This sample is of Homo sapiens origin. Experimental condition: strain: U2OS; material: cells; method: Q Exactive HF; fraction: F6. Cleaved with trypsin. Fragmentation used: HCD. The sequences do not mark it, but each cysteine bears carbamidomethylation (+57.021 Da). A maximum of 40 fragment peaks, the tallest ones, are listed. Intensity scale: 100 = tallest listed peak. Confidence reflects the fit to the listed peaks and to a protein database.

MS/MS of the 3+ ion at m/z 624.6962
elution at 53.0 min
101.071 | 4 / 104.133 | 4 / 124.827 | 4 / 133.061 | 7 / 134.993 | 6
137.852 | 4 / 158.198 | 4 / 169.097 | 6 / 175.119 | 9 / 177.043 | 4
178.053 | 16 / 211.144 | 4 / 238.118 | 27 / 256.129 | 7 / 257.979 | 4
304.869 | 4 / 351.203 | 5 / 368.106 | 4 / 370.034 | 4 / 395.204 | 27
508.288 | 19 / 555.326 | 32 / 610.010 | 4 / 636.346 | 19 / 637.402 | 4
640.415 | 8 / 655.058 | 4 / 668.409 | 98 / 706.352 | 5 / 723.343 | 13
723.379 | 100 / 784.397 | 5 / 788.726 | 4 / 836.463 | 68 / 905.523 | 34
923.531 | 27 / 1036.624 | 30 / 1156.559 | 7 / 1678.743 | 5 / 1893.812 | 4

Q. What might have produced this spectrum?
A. RDLVALPASLISQIGYR
Estimated confidence: very high, 99%

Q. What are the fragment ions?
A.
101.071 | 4 Q immonium / 104.133 | 4 ? / 124.827 | 4 ? / 133.061 | 7 ? / 134.993 | 6 ?
137.852 | 4 ? / 158.198 | 4 ? / 169.097 | 6 int. PA / 175.119 | 9 y1 / 177.043 | 4 ?
178.053 | 16 ? / 211.144 | 4 int. LP / 238.118 | 27 int. PAS-18 / 256.129 | 7 int. PAS / 257.979 | 4 ?
304.869 | 4 ? / 351.203 | 5 ? / 368.106 | 4 ? / 370.034 | 4 ? / 395.204 | 27 y3
508.288 | 19 y4 / 555.326 | 32 b5 / 610.010 | 4 ? / 636.346 | 19 y5 / 637.402 | 4 ?
640.415 | 8 a6 / 655.058 | 4 ? / 668.409 | 98 b6 / 706.352 | 5 y6-17 / 723.343 | 13 ?
723.379 | 100 y6 / 784.397 | 5 ? / 788.726 | 4 ? / 836.463 | 68 y7 / 905.523 | 34 b9-18
923.531 | 27 b9 / 1036.624 | 30 b10 / 1156.559 | 7 ? / 1678.743 | 5 ? / 1893.812 | 4 ?

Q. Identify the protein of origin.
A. Nucleus accumbens-associated protein 2 (NACC2, Q96BF6), residues 315 to 331.